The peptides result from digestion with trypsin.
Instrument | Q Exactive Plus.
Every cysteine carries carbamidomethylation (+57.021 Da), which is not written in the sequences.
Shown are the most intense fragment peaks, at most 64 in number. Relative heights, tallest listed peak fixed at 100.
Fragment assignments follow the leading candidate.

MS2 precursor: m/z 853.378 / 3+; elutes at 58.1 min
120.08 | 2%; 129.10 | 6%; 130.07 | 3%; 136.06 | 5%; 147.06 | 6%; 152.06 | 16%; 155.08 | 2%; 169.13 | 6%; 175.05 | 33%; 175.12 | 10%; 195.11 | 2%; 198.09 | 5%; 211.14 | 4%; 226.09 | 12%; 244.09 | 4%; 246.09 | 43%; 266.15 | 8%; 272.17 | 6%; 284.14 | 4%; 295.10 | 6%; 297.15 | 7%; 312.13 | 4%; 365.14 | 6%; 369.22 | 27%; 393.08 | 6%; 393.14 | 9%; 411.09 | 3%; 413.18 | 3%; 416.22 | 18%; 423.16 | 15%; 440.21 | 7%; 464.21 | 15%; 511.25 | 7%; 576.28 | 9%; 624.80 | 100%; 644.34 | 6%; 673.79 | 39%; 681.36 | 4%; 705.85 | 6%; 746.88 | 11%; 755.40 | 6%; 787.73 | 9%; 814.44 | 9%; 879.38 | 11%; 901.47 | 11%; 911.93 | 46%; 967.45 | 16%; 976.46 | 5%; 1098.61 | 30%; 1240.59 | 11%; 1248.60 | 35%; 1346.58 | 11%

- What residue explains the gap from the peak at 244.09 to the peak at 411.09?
  Subtraction gives 167.00, which matches the residue mass of serine (S) with phosphorylation (167.00).

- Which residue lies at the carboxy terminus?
  Arginine, symbol R.

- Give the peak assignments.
  175.12 y(1) | 244.09 b(2) | 272.17 y(2) | 393.08 b(3)-18 | 411.09 b(3) | 413.18 EPW internal | 416.22 y(4) | 644.34 y(6) | 705.85 y(14)^2+ | 814.44 y(8) | 901.47 y(9) | 911.93 y(17)^2+ | 967.45 y(18)-18^2+ | 976.46 y(18)^2+ | 1240.59 y(12)

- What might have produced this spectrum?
  QDS(+79.97)PVEPWEGISDHSGIIDGSPR (prob. 0.99)

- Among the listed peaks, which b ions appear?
  b2 and b3.

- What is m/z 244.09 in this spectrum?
  That's b(2) at m/z 244.09, in other words the first 2 residues (QD), charge 1+.

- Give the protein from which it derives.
  Protein associated with UVRAG as autophagy enhancer (RUBCNL, Q9H714), residues 9 to 31.

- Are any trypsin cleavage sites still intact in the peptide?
  Zero.